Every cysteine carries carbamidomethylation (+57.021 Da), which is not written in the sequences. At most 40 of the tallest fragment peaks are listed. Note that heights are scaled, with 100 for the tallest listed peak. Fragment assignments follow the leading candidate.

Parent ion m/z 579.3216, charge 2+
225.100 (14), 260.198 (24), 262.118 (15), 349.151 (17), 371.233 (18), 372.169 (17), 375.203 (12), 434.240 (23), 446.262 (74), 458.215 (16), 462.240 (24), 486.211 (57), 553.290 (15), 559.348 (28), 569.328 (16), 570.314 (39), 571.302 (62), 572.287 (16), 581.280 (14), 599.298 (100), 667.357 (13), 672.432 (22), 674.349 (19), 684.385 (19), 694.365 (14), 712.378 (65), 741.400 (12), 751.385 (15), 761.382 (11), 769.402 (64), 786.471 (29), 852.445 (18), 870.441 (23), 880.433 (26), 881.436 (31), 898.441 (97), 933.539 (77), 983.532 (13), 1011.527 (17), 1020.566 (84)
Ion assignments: y2 (260.198), y4 (446.262), y5 (559.348), y6 (672.432), y7 (786.471), y8 (933.539), y9 (1020.566), b2 (225.100), b3 (372.169), b4 (486.211), b5 (599.298), b6 (712.378), b7 (769.402), b8 (898.441), b9 (1011.527), y3-H2O (371.233), b5-H2O (581.280), b6-H2O (694.365), b7-H2O (751.385), b8-H2O (880.433), a4 (458.215), a5 (571.302), a6 (684.385), a9 (983.532), p-H2O++ (570.314), internal-FN (262.118), internal-SFN (349.151), internal-FNL (375.203)
ID: HSFNLLGELK
How sure: confident
PTMs: none | Monoisotopic mass: 1156.6241 Da | Matched intensity: 83% | Cleavages seen: 9 of 9 | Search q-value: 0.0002 | Precursor neutral mass: 1156.629 Da | Order not shown by the fragments: none

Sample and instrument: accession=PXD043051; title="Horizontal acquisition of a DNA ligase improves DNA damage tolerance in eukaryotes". Source organism: Adineta vaga. Experimental condition: material: whole animal soluble protein extract. Protease for the digest: trypsin. Spectra from timsTOF Pro.